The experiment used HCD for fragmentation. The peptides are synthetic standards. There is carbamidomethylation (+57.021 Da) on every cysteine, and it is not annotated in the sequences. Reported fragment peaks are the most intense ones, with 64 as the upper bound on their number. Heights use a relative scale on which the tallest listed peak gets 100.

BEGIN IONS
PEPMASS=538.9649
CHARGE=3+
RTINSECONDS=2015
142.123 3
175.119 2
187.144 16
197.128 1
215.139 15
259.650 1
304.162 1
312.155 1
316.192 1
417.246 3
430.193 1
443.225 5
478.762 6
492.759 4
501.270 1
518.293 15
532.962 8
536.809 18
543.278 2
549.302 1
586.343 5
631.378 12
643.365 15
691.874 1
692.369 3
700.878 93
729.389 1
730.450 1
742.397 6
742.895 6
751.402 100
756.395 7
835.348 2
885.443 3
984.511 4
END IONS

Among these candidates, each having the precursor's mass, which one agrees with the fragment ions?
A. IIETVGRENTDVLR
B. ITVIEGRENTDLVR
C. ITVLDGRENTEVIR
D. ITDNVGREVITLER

D

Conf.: very high, 99%
Interpreted peaks:
  175.119 y1
  187.144 a2
  197.128 b2-H2O
  215.139 b2
  259.650 y4 2+
  304.162 y2
  312.155 b3-H2O
  316.192 y5 2+
  417.246 y3
  430.193 internal TDNV
  443.225 b8 2+
  492.759 b9 2+
  501.270 y4-NH3
  518.293 y4
  532.962 parent-H2O 3+
  536.809 y9 2+
  543.278 b5
  549.302 b10 2+
  586.343 y10 2+
  631.378 y5
  643.365 y11 2+
  691.874 y12-H2O 2+
  692.369 y12-NH3 2+
  700.878 y12 2+
  730.450 y6
  742.397 y13-H2O 2+
  742.895 y13-NH3 2+
  751.402 y13 2+
  756.395 b7
  885.443 b8
  984.511 b9